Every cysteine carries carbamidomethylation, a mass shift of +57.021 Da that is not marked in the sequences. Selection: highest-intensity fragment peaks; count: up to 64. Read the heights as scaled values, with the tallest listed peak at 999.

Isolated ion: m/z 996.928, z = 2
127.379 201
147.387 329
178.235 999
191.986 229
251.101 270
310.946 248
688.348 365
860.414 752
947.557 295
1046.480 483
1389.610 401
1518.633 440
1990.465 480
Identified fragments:
251.101: a2+
688.348: y5+
860.414: y7+
1046.480: y8+
1389.610: y11+
1518.633: y12+
Possible peptides:
1) DYPVENNDWGDFQTHR: 90%
PTMs: none
Chemical formula: C87H117N25O30
Monoisotopic mass: 1991.8398 Da
Bond coverage: 5 of 15
Neutral mass: 1991.841 Da
Residues the ladder does not order: D1-V4, N6-D8, G10-D11, F12-R16

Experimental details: Species listed for the study: Spodoptera frugiperda and Trichoplusia ni. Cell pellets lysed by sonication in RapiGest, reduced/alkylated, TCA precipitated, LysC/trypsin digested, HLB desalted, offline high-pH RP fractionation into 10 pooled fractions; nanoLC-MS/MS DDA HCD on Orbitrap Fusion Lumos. Sample conditions: strain: High Five; material: cells; extract: tryptic peptides, high pH reversed-phase prefractionated; method: MaxQuant Andromeda peak list, HCD FTMS. For digestion, trypsin was used. The peak lists were processed by MaxQuant, which moves fragments of known charge to their 1+ m/z.